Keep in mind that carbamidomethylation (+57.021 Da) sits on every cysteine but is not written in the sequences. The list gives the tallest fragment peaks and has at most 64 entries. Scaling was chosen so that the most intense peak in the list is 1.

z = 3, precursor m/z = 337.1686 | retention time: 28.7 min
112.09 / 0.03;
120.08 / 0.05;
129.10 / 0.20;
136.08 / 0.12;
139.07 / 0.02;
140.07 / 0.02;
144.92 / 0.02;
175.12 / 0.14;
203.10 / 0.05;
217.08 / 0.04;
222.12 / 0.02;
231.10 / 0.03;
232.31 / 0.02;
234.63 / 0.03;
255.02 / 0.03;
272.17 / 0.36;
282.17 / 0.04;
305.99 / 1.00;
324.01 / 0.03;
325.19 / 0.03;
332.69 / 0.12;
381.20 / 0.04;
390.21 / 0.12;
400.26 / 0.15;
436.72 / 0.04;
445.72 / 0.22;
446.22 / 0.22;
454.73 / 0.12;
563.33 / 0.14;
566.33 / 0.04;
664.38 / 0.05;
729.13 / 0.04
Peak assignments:
* 272.17 = y2
* 446.22 = y7-NH3++
* 445.72 = y7-H2O++
* 400.26 = y3
* 563.33 = y4
* 175.12 = y1
* 332.69 = y5++
* 390.21 = y6++
* 136.08 = immonium Y
* 454.73 = y7++
* 203.10 = a2
* 664.38 = y5
* 381.20 = y6-H2O++
* 217.08 = int DT
* 282.17 = y4++
* 231.10 = b2
* 112.09 = immonium R-NH3
Putative IDs:
1. TEDTYKPR	confident
Mods: none | Theoretical neutral mass: 1008.4876 Da | Backbone bonds with an ion: 7 of 7 | Protein's organism: Homo sapiens | Observed mass: 1008.484 Da | Order taken from the database: none

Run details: The sample derives from Homo sapiens. MS/MS fragmentation: HCD.